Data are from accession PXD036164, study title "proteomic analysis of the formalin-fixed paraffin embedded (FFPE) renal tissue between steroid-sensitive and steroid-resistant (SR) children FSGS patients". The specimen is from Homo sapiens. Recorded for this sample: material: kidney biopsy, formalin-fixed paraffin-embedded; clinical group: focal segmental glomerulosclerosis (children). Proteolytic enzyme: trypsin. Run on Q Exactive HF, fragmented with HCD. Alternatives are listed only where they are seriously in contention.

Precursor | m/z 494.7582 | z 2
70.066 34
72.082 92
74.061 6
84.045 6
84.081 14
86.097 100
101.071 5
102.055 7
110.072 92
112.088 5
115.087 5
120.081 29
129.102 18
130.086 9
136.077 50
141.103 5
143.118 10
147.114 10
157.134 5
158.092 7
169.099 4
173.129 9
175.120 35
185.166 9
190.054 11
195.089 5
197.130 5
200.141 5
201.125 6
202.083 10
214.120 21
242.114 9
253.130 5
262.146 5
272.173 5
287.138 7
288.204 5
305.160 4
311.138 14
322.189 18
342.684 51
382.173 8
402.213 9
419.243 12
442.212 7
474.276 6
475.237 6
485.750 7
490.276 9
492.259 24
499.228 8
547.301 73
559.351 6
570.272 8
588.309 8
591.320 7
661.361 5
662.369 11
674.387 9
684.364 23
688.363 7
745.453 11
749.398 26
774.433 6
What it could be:
#1 [Formyl]-LYHGAPFR [good]
Cleavages seen: 6 of 7
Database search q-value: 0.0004
Organism: Homo sapiens
Stretches of unproven order: L1-Y2
Ions assigned: 86.097 -> imm(L/I) | 110.072 -> imm(H) | 547.301 -> y5 | 342.684 -> y6^2 | 136.077 -> imm(Y) | 175.120 -> y1 | 70.066 -> imm(P) | 120.081 -> imm(F) | 684.364 -> y6 | 322.189 -> y2 | 419.243 -> y3 | 490.276 -> y4 | 402.213 -> y3-NH3 | 499.228 -> b4 | 570.272 -> b5 | 442.212 -> b3 | 485.750 -> parent-H2O^2 | 158.092 -> y1-NH3 | 287.138 -> b2-H2O | 112.088 -> imm(R-NH3) | 141.103 -> internal AP-CO | 195.089 -> internal HG | 169.099 -> internal AP | 305.160 -> y2-NH3